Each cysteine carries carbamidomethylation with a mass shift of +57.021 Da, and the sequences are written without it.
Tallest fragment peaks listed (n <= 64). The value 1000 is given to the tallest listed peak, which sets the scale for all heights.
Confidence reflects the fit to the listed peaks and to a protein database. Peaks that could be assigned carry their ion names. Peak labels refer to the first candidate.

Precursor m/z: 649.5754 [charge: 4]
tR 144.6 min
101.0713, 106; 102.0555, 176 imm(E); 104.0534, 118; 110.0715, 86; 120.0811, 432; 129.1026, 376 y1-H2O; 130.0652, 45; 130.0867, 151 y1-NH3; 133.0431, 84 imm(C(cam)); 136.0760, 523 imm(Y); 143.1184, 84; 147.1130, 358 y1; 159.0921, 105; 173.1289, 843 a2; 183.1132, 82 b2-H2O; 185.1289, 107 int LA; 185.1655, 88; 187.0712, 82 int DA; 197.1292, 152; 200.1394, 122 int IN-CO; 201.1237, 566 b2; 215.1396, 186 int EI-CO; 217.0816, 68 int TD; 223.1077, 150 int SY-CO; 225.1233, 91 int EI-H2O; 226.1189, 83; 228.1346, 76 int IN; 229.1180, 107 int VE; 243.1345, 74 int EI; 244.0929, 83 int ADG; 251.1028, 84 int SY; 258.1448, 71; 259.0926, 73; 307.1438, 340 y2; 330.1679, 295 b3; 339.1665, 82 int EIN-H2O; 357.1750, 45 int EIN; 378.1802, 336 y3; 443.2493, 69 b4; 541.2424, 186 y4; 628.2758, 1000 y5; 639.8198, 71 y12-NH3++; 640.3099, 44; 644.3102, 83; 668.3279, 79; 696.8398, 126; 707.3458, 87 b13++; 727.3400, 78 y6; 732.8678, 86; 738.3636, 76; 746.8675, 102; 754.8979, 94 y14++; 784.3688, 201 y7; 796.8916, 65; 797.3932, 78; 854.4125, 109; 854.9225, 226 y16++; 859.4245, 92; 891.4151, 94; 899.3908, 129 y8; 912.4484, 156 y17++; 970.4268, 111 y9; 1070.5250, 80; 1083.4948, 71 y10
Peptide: TVEINNTDAEGRLVLADGVSYACK, very high
Modifications: only the fixed ones | Molecular formula: C109H179N31O40S | Calculated mass: 2594.2646 Da | Precursor error: +3.0 ppm | Share of listed intensity explained: 76% | From protein: Probable aminopeptidase NPEPL1 (NPEPL1, Q8NDH3) | Taxon: Homo sapiens | Measured neutral mass: 2594.272 Da | Order taken from the database: T1-V2, N5-T7, A9-E10, G11-L13

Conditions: Sample species: Homo sapiens. Experimental condition: material: colorectal tissue, microdissected cells (FFPE); clinical group: adenoma. The protease used was trypsin. Ions fragmented via HCD.